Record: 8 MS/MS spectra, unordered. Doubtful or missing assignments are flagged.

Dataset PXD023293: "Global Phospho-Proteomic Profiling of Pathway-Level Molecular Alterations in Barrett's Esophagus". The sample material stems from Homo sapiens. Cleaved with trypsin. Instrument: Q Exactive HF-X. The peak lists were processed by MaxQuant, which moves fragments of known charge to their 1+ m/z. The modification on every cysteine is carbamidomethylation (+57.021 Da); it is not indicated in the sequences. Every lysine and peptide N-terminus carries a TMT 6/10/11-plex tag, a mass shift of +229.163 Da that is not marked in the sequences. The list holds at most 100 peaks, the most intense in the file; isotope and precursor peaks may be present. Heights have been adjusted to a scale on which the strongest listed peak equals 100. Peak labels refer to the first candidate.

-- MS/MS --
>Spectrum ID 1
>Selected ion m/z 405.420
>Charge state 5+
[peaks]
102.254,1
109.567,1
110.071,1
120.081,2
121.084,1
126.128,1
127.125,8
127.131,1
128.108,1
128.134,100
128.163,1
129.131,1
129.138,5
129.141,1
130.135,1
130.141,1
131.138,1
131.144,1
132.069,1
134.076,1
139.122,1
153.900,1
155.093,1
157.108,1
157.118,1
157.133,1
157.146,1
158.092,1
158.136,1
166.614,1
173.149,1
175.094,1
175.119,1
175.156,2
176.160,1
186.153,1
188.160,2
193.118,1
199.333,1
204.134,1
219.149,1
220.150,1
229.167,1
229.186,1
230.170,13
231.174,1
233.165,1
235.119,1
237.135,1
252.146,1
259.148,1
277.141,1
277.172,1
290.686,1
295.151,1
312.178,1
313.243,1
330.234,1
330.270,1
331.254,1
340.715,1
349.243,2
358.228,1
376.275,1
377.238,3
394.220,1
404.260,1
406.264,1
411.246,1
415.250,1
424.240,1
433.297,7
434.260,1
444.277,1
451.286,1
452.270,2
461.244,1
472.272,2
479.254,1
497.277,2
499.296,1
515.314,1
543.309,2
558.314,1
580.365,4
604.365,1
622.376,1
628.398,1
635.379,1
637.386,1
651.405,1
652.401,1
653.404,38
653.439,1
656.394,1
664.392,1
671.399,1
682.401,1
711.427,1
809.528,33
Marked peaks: -
Top hit: no peptide assigned

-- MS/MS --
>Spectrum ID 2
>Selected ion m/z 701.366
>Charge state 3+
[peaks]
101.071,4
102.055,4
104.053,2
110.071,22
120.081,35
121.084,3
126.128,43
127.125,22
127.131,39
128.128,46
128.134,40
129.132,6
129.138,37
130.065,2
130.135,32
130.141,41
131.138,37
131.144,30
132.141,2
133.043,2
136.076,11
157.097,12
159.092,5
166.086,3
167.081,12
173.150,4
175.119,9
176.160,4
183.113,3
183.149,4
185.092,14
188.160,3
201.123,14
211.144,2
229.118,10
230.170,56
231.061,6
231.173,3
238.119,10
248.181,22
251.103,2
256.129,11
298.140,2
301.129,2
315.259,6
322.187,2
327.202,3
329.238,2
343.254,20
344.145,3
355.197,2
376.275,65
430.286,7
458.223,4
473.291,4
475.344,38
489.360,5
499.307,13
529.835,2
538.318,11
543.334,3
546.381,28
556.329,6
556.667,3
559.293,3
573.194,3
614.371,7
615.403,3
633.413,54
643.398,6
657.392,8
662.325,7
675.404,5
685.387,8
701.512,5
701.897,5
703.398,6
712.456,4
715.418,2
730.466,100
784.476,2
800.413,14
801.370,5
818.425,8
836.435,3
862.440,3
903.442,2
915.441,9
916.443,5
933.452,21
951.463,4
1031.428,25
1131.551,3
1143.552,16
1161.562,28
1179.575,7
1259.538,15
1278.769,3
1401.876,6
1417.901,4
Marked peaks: -
Top hit: no reliable match

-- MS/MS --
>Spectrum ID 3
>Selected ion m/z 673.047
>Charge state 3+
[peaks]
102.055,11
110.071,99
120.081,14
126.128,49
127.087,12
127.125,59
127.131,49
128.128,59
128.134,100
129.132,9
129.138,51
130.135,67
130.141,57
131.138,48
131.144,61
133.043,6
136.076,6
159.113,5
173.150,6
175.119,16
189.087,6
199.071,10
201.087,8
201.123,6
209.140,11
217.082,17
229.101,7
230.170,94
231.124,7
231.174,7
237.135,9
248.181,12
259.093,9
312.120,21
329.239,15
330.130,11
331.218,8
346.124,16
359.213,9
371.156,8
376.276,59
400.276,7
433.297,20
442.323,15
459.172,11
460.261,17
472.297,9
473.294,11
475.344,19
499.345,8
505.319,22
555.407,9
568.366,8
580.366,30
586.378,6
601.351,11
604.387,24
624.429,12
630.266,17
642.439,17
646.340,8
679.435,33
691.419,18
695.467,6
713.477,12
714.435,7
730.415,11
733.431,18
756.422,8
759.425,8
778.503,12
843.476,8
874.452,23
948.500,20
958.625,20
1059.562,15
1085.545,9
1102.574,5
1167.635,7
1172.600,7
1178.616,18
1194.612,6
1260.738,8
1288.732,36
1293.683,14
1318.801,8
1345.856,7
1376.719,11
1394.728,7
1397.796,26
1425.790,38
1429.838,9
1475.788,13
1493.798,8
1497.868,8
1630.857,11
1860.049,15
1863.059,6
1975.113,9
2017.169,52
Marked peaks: -
Top hit: unknown

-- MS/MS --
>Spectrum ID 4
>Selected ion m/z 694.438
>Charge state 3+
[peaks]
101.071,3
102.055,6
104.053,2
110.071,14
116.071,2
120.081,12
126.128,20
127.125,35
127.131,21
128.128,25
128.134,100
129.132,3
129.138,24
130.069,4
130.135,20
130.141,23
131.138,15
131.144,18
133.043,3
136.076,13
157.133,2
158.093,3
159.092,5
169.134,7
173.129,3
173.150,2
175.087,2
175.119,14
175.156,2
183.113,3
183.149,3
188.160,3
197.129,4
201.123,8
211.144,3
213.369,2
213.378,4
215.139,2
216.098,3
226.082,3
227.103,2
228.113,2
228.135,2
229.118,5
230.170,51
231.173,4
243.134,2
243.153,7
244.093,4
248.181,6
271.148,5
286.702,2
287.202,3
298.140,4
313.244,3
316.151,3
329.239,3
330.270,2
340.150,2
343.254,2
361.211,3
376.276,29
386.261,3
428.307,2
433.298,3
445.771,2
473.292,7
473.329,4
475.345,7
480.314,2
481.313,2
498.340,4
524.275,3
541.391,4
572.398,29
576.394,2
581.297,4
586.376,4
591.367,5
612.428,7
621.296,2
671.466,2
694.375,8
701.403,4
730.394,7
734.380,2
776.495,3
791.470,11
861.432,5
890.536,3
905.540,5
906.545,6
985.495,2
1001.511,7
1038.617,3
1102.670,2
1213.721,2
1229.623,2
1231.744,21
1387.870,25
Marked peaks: -
Top hit: none found

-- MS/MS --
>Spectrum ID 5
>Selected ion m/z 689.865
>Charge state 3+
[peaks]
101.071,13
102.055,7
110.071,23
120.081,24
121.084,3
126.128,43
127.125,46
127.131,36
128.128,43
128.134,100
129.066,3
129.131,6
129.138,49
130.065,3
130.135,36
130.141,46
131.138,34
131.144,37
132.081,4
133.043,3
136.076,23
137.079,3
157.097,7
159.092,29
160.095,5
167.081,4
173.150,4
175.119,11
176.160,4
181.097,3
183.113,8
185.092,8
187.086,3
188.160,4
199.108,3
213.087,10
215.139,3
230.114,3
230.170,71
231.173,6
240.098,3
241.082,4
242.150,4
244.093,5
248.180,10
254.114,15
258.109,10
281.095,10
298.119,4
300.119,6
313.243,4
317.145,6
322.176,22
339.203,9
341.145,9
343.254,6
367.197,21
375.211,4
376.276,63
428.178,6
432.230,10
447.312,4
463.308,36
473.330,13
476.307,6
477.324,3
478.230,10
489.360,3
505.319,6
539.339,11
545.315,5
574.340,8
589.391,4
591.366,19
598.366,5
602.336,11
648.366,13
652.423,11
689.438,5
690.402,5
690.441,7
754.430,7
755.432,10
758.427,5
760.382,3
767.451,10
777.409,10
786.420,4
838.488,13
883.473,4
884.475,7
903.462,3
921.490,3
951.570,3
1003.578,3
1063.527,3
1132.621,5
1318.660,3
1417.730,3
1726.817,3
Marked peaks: -
Top hit: unknown

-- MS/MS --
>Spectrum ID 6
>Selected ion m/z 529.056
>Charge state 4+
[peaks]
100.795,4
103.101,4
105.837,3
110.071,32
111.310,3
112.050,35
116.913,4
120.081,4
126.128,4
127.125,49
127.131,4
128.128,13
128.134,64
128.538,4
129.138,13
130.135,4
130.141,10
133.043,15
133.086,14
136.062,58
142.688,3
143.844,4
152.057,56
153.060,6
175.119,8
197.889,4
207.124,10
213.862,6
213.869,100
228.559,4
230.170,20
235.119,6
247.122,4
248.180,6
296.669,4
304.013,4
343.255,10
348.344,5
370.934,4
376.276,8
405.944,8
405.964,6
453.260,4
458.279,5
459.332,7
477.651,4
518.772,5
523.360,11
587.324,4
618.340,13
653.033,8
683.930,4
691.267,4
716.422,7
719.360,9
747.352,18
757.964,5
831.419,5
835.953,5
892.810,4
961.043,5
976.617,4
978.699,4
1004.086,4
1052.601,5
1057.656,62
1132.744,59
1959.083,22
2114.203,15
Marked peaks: -
Top hit: none found

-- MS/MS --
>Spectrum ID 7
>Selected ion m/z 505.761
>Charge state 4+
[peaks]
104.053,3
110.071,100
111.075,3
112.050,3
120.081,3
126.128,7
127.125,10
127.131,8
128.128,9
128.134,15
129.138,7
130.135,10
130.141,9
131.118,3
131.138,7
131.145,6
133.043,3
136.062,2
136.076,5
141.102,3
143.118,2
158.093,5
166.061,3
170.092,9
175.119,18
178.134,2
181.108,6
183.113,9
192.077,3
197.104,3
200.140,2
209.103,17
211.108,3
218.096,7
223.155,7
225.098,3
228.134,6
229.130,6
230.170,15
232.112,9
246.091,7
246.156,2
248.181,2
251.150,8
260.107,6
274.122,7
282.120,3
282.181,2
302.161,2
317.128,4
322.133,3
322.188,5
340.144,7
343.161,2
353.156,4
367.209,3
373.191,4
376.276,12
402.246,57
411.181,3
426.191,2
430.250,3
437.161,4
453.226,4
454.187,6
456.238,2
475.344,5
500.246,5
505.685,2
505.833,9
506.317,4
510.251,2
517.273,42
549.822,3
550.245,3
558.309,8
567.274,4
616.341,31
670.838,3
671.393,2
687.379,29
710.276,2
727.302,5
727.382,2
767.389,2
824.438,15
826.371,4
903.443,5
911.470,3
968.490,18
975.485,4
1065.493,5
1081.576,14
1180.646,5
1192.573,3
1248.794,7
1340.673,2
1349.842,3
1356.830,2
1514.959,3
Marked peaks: -
Top hit: none found

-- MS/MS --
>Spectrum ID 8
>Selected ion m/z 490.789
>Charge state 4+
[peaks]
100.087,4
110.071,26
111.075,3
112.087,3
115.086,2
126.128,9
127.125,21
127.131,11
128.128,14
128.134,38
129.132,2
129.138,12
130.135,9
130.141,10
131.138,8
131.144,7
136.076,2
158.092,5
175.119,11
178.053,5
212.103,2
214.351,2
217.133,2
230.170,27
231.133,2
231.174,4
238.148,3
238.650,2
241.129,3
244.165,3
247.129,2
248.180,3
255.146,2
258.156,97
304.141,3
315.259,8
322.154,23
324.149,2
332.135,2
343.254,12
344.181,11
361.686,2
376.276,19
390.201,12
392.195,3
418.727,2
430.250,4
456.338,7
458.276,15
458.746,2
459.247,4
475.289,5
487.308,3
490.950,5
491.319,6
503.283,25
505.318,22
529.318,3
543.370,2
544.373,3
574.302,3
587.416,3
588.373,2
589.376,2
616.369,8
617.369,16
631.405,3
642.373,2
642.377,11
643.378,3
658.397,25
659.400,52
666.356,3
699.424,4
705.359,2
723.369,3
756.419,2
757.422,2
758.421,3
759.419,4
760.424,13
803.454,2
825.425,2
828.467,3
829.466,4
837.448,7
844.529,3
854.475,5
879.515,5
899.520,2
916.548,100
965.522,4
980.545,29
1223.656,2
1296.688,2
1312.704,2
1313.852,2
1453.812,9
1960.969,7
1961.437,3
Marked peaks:
- reporter ion, 126.128
- reporter ion, 127.125
- reporter ion, 127.131
- reporter ion, 128.128
- reporter ion, 128.134
- reporter ion, 129.132
- reporter ion, 129.138
- reporter ion, 130.135
- reporter ion, 130.141
- reporter ion, 131.138
- reporter ion, 131.144
- tag ion, 230.170
- tag ion isotope, 231.174
- a1, 315.259
- b1, 343.254
- y1, 376.276
- y6^2, 430.250
- b2, 458.276
- y2-H2O, 487.308
- y2, 505.318
- y4-NH3, 642.373
- y4, 659.400
- y7-NH3, 899.520
- y7, 916.548
Top hit: LDKDNGVTPGEK
Posterior probability: 90%